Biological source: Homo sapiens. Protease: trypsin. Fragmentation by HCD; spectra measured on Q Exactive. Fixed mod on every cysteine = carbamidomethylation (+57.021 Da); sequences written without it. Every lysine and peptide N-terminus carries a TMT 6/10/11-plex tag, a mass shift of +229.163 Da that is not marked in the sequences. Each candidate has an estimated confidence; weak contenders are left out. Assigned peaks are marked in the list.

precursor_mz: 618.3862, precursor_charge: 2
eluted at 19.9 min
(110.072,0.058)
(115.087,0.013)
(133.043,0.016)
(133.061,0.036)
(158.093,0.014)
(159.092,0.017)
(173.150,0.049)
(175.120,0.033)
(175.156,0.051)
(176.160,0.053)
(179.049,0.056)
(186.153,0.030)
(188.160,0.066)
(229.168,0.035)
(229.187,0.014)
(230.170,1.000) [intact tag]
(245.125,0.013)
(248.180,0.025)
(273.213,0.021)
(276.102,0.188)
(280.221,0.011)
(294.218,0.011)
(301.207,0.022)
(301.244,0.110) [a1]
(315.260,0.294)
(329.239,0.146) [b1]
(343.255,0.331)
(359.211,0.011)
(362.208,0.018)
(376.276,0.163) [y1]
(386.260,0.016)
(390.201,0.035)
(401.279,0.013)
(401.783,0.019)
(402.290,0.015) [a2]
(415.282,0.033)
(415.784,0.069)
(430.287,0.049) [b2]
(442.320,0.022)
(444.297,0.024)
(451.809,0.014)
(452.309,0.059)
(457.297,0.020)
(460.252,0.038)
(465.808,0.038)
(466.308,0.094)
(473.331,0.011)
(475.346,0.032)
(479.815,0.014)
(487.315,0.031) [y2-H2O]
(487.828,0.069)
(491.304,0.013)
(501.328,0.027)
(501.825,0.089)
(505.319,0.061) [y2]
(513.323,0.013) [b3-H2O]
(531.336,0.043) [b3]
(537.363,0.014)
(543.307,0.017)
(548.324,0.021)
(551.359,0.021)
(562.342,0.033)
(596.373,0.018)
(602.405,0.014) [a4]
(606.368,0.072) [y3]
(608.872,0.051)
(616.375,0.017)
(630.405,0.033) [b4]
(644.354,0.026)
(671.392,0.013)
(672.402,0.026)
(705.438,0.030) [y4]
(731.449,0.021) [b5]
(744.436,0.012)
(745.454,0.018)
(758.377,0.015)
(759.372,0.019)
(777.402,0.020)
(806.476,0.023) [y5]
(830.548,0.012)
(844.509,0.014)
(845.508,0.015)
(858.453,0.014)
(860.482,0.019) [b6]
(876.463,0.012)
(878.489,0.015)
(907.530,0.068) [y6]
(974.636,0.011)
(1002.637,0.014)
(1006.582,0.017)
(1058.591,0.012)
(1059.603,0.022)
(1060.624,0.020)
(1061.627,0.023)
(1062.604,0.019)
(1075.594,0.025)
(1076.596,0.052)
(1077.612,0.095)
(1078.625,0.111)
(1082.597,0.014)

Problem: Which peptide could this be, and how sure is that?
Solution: VTTVTEK
Confidence in the match: high

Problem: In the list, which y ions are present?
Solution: y1, y2, y3, y4, y5 and y6.

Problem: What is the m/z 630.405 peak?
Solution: Identity of m/z 630.405: b4 - the first 4 residues (VTTV), charge 1+.